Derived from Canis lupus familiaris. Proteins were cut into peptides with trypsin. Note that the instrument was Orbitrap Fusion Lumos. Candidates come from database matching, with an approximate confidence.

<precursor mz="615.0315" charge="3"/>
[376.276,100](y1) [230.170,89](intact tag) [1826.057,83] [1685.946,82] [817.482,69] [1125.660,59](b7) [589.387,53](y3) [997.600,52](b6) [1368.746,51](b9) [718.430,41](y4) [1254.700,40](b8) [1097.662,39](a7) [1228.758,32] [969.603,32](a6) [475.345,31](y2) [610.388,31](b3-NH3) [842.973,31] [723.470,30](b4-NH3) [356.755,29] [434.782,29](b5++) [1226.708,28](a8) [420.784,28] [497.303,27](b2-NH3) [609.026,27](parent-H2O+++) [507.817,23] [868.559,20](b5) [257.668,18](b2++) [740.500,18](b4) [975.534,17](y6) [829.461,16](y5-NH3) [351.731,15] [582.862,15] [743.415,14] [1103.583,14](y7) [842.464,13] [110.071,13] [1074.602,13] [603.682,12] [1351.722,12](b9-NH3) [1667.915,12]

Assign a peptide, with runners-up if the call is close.
(+229.16)-RQLLQEQENVK(+229.16) (confidence 99%)

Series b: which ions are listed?
b2, b4, b5, b6, b7, b8 and b9.

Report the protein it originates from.
Desmoplakin (DSP, A0A8I3P212), residues 1669 to 1679.